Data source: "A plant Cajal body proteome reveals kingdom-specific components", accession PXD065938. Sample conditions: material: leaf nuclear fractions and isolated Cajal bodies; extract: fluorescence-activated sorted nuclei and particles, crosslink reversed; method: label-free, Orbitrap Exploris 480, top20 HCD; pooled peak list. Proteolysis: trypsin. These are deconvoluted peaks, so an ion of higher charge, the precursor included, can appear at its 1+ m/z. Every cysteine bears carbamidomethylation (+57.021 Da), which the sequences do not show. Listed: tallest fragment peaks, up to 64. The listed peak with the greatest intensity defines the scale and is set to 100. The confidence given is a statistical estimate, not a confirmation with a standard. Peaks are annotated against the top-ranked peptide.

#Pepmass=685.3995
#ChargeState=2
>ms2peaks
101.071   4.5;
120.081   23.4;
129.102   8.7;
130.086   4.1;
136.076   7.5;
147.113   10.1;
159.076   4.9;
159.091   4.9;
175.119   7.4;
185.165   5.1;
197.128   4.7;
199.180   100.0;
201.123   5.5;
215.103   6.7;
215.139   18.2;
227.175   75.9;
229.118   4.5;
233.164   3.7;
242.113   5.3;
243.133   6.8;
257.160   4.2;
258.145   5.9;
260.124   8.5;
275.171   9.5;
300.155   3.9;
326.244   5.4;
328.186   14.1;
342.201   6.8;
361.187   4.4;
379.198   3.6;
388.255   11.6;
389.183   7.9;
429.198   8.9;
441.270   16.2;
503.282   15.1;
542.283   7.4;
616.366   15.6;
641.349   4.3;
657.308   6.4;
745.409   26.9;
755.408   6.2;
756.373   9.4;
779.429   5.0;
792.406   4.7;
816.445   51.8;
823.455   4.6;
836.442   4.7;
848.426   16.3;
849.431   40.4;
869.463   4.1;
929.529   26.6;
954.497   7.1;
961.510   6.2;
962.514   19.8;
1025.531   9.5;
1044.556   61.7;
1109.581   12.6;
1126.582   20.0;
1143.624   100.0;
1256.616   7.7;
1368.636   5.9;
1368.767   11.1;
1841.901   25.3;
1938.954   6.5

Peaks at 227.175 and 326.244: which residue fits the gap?
The spacing of 99.069 matches valine (V), whose residue mass is 99.068.

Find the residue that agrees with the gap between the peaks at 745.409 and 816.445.
The gap amounts to 71.036; the matching residue is alanine (A) at residue mass 71.037.

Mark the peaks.
101.07	immonium Q
129.10	y1-18
130.09	y1-17
147.11	y1
199.18	a2
201.12	internal-DL-28
215.10	internal-VD
215.14	internal-EL-28
227.18	b2
229.12	internal-DL
243.13	internal-EL
257.16	y2-18
258.15	y2-17
275.17	y2
300.16	internal-DLA
326.24	b3
328.19	internal-IVD
342.20	internal-LDI
388.26	y3
429.20	internal-DLAE
441.27	b4
503.28	y4
616.37	y5
745.41	y6
816.45	y7
929.53	y8
1044.56	y9
1143.62	y10

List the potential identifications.
LIVDLAELDIQK
Chance of being right: 99%
Alternatives: none found

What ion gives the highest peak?
The annotation at m/z 199.180 is a2, which stands for the first 2 residues (LI), charge 1+, minus CO.

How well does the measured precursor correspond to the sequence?
Theoretical m/z 685.4005; mass error -1.4 ppm.

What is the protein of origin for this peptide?
Septin and tuftelin-interacting protein 1 homolog 1 (LOC104247344, A0A1U7YBX9, Nicotiana sylvestris), residues 346 to 357 (other genes whose proteins hold it: 3).